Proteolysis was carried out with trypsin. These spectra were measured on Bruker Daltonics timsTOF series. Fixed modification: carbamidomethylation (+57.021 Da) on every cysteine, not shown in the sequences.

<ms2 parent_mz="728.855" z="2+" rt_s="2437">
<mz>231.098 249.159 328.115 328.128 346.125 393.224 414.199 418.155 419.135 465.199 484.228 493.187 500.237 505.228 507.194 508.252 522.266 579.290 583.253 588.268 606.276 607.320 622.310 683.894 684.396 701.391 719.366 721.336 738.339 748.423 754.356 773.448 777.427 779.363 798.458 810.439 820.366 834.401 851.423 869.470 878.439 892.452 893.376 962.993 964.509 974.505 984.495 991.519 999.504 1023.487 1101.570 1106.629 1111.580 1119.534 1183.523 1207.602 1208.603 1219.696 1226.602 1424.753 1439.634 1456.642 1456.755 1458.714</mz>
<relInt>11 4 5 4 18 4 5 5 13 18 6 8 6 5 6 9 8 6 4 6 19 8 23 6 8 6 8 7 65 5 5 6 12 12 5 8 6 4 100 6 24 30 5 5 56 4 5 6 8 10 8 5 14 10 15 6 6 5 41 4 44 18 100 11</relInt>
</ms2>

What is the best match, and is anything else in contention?
TEDFLLDTEFAR (0.90)

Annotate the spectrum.
  393.22 y3 +FAR
  522.27 y4 +E
  738.34 y6 +DT
  851.42 y7 +L
  964.51 y8 +L
  1111.58 y9 +F
  1226.60 y10 +D
  231.10 b2 +TE
  346.13 b3 +D
  493.19 b4 +F
  606.28 b5 +L
  719.37 b6 +L
  1208.60 y10-18
  328.12 b3-18
  588.27 b5-18
  465.20 a4
  505.23 internal EDFL